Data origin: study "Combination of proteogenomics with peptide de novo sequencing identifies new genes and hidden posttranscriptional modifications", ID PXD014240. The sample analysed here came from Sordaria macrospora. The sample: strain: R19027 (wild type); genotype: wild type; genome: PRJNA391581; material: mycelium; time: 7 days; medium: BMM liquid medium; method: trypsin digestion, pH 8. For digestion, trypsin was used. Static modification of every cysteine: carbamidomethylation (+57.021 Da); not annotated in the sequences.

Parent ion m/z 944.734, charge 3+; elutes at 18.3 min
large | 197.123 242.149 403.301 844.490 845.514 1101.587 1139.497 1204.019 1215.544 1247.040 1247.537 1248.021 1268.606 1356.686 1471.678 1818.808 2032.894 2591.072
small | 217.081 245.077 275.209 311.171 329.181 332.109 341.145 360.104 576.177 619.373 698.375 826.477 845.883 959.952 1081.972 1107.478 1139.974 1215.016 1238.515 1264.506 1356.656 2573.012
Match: AAVSEDEDVEM[Oxidation]ADAS[Phospho]DEQPQTDKKK [very likely]
PTMs: oxidation on M11 and phosphorylation on S15
Share of listed intensity explained: 48%
Bond coverage: 7 of 24
Taxon: Sordaria macrospora
Neutral mass: 2831.180 Da
Ions assigned: 217.081 -> int. SE | 242.149 -> b3 | 245.077 -> int. ED | 275.209 -> y2 | 311.171 -> b4-H2O | 329.181 -> b4 | 332.109 -> int. SED | 360.104 -> int. DED | 403.301 -> y3 | 619.373 -> y5 | 826.477 -> y7-H2O | 844.490 -> y7 | 1101.587 -> y9 | 1247.040 -> y22-H3PO4^2 | 1356.686 -> y12-H3PO4 | 1471.678 -> y13-H3PO4 | 1818.808 -> y16-H3PO4 | 2032.894 -> y18-H3PO4 | 2573.012 -> y22-H2O